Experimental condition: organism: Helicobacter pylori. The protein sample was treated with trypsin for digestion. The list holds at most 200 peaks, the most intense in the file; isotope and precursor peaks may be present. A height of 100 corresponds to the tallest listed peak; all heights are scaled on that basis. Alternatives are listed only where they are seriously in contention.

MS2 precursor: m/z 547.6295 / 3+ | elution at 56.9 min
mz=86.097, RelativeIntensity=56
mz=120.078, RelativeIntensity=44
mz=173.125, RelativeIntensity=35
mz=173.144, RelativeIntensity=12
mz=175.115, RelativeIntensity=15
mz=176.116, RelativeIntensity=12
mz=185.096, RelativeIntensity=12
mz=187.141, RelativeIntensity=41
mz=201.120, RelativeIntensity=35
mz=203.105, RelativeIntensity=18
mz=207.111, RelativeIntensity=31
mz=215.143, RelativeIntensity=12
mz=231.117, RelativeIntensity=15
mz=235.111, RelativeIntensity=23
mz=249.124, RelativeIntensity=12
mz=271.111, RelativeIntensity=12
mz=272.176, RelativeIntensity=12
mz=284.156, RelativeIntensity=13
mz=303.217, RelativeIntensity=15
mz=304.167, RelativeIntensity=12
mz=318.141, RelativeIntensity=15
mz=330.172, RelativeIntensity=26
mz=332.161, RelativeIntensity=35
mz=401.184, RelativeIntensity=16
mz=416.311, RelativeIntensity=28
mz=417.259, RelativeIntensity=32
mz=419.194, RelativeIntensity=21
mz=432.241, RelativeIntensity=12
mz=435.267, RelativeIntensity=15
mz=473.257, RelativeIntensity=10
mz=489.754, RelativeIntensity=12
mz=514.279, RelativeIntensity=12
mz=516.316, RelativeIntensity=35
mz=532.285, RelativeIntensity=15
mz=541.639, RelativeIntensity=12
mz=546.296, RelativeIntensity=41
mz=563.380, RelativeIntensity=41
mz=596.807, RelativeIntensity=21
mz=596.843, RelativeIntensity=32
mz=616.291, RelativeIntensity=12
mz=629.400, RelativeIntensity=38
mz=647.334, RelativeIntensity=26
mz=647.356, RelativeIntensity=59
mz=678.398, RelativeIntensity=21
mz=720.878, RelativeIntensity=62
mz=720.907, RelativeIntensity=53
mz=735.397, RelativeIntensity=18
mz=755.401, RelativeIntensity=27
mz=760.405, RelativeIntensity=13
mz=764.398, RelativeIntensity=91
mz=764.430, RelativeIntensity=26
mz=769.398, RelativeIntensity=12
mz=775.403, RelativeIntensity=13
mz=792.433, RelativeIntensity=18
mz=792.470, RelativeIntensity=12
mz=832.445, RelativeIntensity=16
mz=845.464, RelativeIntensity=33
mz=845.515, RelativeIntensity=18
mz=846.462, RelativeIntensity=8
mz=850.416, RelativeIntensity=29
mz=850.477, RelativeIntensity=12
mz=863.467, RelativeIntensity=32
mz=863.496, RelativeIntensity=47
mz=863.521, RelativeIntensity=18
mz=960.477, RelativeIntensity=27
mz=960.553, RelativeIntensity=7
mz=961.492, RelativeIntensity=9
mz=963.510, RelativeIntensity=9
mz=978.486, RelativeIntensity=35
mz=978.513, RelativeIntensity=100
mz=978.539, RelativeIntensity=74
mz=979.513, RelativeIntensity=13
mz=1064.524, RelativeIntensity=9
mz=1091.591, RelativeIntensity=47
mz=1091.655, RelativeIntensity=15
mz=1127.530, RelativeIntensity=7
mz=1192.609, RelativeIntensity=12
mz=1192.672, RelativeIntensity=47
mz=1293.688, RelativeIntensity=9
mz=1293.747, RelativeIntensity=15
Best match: LSFTTIDANDFLRK
Posterior probability: 99%
Could also be: none close
Formula: C74H117N19O23; Calculated monoisotopic mass: 1639.8570 Da; Precursor error: +5.9 ppm; Intensity explained: 38%; Observed mass: 1639.867 Da
Fragment matches:
ion	m/z
y8	978.51
y13^2	764.40
y12^2	720.88
imm(L/I)	86.10
y9	1091.59
imm(F)	120.08
b2	201.12
y7-H2O	845.46
int. FLR	417.26
y7	863.47
y8-H2O	960.48
y13-H2O^2	755.40
y11^2	647.33
y5	678.40
y6	792.43
y2	303.22
b5-H2O	532.29
y8 isotope	979.51
y6-NH3	775.40
y7^2	432.24
y8^2	489.75
y10	1192.61
y11	1293.69
y8-NH3	961.49
y7-H2O isotope	846.46